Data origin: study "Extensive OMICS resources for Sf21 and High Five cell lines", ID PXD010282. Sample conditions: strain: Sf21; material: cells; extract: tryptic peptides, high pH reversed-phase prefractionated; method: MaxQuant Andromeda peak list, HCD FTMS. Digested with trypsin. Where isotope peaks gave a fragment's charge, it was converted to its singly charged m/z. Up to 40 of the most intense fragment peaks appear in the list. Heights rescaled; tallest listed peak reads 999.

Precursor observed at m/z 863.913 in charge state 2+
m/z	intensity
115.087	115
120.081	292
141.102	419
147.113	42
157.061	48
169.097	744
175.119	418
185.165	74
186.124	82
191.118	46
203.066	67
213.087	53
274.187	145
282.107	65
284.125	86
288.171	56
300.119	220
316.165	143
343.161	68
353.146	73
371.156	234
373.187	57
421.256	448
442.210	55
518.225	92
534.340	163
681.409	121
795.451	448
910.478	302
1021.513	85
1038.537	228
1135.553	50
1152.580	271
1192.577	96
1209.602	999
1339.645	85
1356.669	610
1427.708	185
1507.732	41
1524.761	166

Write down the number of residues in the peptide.
15 amino acid residues.

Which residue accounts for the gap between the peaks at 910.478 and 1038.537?
The separation is 128.059, consistent with glutamine (Q) at residue mass 128.059.

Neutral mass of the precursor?
Using (m/z − 1.00728) × 2, the mass is 1725.811 Da.

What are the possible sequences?
SDPAFGNQDNFIFVR, 99%

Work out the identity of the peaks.
imm. F at 120.081, int PA-28 at 141.102, int PA at 169.097, y1 at 175.119, b2 at 203.066, int DP at 213.087, y2 at 274.187, b3-18 at 282.107, int DPA at 284.125, b3 at 300.119, int PAF at 316.165, a4 at 343.161, b4-18 at 353.146, b4 at 371.156, int PAFG at 373.187, y3 at 421.256, b5 at 518.225, y4 at 534.340, y5 at 681.409, y6 at 795.451, y7 at 910.478, y8-17 at 1021.513, y8 at 1038.537, y9-17 at 1135.553, y9 at 1152.580, y10-17 at 1192.577, y10 at 1209.602, y11-17 at 1339.645, y11 at 1356.669, y12 at 1427.708, y13-17 at 1507.732, y13 at 1524.761

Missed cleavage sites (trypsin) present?
No site was missed.